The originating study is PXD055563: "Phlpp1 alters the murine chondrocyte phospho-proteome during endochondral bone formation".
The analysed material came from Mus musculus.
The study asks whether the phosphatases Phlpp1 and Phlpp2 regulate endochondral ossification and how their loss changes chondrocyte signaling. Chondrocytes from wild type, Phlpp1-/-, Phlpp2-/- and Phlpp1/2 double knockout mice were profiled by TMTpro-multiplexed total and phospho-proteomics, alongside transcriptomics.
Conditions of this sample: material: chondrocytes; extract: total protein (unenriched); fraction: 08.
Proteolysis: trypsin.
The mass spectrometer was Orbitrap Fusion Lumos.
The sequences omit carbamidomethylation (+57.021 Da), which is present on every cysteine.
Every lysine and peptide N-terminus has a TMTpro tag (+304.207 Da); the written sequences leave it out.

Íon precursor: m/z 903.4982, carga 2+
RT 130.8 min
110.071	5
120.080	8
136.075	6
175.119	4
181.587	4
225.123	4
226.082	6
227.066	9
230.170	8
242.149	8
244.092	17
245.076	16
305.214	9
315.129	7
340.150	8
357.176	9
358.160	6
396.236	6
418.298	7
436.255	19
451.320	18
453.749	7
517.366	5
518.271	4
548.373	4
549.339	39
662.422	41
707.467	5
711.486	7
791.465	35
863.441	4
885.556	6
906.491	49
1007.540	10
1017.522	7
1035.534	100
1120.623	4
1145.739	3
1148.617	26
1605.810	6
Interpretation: MLLEDELQDAVLL
Certainty: near certain, 99%
PTMs: only the fixed ones; Molecular formula: C74[13C]7H137N15[15N]2O26S; Calculated mass: 1804.9817 Da; Error: +0.1 ppm; Cleavages seen: 7 of 12; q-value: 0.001; Peptide ends: one end was not made by the enzyme; Residues the ladder does not order: Q8-L13
Ions assigned:
436.26	b1
549.34	b2
662.42	b3
791.47	b4
906.49	b5
1035.53	b6
1148.62	b7
1017.52	b6-H2O
1007.54	a6
1120.62	a7
227.07	int. ED-H2O
242.15	int. LQ
244.09	int. QD
245.08	int. ED
315.13	int. QDA
340.15	int. LED-H2O
357.18	int. LQD
358.16	int. LED
305.21	cleaved tag